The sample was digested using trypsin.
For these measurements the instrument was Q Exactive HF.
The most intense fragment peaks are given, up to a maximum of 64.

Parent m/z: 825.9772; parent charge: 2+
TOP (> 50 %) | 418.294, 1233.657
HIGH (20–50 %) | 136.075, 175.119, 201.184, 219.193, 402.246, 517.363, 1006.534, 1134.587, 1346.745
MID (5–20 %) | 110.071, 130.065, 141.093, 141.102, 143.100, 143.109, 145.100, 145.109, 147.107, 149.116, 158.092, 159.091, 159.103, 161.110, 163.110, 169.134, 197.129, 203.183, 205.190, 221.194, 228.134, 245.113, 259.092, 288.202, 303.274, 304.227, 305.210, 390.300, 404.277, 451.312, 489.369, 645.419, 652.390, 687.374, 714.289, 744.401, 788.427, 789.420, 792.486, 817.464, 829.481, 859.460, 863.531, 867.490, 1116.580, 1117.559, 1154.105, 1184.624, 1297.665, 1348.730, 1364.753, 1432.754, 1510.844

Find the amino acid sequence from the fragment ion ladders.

With a charge of 2+, the precursor at m/z 825.9772 amounts to 1649.940 Da as a neutral molecule.

Start at 19.018 (water plus a proton) and follow the y series from the C-terminus:
y1 175.119: +156.101 = R
y2 288.202: +113.083 = L/I
y3 402.246: +114.044 = N
y 687.374: +285.128 = possibly E + R, or V + W (order not shown)
y 788.427: +101.053 = T
y 859.460: +71.033 = A
y 1006.534: +147.074 = F
y 1134.587: +128.053 = Q
y 1233.657: +99.070 = V
From the final y ion to the full peptide (MH+): 417.29 = L/I with the terminal +304.21

Reading from the N-terminal end, the b series starts at a proton (1.007):
b1 418.294: +417.287 = L/I with the terminal +304.21
b2 517.363: +99.069 = V
b3 645.419: +128.056 = Q
b4 792.486: +147.067 = F
b5 863.531: +71.045 = A

Combined: (itraq8)-LVQFAT(285.128 Da)NLR. These steps give only the mass of each gap. L stands for leucine or isoleucine, which have the same mass.

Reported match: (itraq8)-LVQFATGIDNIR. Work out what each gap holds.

Gap 285.128 -> GID (285.132)
The peptide's calculated mass is 1649.941 Da.

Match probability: 0.99
Peaks accounted for: 158.092 is y1-NH3, 175.119 is y1, 228.134 is int VQ, 288.202 is y2, 305.210 is cleaved tag, 390.300 is a1, 402.246 is y3, 418.294 is b1, 489.369 is a2, 517.363 is b2, 645.419 is b3, 687.374 is y6, 788.427 is y7, 792.486 is b4, 817.464 is precursor-NH3++, 859.460 is y8, 863.531 is b5, 1006.534 is y9, 1116.580 is y10-H2O, 1117.559 is y10-NH3, 1134.587 is y10, 1233.657 is y11